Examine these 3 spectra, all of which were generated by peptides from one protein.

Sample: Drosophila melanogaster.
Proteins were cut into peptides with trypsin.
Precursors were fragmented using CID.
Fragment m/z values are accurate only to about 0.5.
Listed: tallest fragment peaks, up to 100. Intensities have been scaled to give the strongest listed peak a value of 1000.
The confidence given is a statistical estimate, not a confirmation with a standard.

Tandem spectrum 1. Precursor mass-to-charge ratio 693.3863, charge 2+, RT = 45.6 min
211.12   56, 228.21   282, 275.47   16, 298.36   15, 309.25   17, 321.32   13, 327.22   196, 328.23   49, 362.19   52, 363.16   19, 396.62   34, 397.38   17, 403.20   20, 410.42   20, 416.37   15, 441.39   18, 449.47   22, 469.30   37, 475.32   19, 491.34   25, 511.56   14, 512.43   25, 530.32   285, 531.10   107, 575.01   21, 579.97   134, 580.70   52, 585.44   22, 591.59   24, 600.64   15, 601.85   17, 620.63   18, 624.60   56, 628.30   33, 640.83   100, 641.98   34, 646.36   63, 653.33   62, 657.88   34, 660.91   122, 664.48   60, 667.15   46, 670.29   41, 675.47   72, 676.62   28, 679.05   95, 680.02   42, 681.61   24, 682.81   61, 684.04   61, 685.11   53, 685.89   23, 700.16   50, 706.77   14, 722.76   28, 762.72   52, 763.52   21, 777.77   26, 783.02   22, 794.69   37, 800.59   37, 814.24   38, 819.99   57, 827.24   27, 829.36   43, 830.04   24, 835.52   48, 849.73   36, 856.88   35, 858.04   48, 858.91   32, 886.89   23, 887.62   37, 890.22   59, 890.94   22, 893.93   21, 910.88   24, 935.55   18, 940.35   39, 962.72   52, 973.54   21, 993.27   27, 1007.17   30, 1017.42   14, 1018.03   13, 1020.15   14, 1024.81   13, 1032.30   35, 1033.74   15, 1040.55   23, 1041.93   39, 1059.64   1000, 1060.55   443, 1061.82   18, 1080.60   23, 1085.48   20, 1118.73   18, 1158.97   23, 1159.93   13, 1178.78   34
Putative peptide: LNVPEASTVLSAGK (99%)
Peak identities: y11 at 1059.64, y11 isotope at 1060.55, y11²⁺ at 530.32, b2 at 228.21, b3 at 327.22, y12²⁺ at 579.97, y7 at 675.47, b2-NH3 at 211.12, y10 at 962.72, y4 at 362.19, y7 isotope at 676.62, y4 isotope at 363.16

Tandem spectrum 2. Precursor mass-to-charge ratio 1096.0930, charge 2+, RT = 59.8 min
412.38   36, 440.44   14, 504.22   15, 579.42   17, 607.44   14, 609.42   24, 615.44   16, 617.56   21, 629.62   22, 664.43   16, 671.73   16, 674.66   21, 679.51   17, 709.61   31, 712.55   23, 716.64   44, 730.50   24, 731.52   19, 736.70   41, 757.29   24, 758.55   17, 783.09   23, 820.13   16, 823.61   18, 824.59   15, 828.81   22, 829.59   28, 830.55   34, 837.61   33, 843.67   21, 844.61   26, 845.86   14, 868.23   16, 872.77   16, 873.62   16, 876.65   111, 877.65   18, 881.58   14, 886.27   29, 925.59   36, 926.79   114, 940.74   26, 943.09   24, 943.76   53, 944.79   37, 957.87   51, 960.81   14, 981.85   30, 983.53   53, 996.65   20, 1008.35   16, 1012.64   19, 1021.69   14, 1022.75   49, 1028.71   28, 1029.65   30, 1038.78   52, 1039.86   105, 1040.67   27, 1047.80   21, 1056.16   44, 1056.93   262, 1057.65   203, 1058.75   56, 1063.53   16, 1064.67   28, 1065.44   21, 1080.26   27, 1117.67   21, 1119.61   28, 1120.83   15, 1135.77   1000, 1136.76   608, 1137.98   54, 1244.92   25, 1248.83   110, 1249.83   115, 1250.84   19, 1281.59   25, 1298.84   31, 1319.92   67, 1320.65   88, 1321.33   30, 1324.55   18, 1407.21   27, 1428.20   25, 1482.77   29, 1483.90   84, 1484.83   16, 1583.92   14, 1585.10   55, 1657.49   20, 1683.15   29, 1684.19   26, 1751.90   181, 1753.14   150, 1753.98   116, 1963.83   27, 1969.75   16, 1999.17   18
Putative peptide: ILNVPATYALPGSASGAVSFQK (99%)
Peak identities: y12 at 1135.77, y12 isotope at 1136.76, b10 at 1056.93, y18 at 1751.90, b9-NH3 at 926.79, y9-H2O or y18²⁺ at 876.65, y13 at 1248.83, b10-NH3 or y21²⁺ at 1039.86, y14 at 1319.92, b9 at 943.76, y7 at 736.70, b9 isotope at 944.79, a4 at 412.38, b9-H2O at 925.59, b7 at 709.61, y10 at 981.85, b18 at 1683.15, a10 at 1028.71, b18 isotope at 1684.19, a8 at 844.61, y12-H2O at 1117.67

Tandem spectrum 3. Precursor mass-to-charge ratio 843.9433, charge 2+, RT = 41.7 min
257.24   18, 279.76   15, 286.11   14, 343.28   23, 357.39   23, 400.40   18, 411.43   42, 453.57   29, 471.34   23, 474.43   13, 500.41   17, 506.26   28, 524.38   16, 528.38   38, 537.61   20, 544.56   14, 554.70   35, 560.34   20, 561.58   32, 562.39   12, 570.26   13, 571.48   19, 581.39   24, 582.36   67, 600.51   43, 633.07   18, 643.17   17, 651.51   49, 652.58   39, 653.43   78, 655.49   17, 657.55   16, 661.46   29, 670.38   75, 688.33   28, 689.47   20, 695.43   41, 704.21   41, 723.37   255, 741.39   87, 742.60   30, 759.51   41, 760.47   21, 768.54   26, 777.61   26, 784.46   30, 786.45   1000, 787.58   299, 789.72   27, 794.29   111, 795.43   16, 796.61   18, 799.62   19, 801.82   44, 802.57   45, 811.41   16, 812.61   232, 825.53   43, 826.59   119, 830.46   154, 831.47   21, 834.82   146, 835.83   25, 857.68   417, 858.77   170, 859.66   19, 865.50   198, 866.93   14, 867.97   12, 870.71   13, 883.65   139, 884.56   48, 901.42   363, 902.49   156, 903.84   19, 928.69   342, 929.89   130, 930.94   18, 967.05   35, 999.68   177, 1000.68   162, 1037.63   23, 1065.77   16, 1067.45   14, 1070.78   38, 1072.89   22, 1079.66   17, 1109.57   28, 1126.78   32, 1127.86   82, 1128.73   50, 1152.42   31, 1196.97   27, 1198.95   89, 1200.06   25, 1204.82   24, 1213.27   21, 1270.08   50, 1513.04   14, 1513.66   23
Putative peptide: ASTSAAAGAAAAPGASSLVR (99%)
Peak identities: y8 at 786.45, y9 at 857.68, b12 at 901.42, y10 at 928.69, y8 isotope at 787.58, b11-H2O at 812.61, y11 at 999.68, y9 isotope at 858.77, b12 isotope at 902.49, b11 at 830.46, precursor-H2O²⁺ at 834.82, b12-H2O at 883.65, y14 at 1198.95, b10-H2O at 741.39, y13 at 1127.86, b9-H2O at 670.38, y13 isotope at 1128.73, b12-H2O isotope at 884.56, a11 at 802.57, b10 at 759.51, y12 at 1070.78, b15 at 1126.78, y5 at 561.58, b9 at 688.33, y8-H2O at 768.54, y14 isotope at 1200.06, b6-H2O at 471.34, b14-H2O at 1037.63, b11 isotope at 831.47, b10 isotope at 760.47, y5 isotope at 562.39

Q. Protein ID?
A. Jumonji, AT rich interactive domain protein 2 (Jarid2, Q9VT00).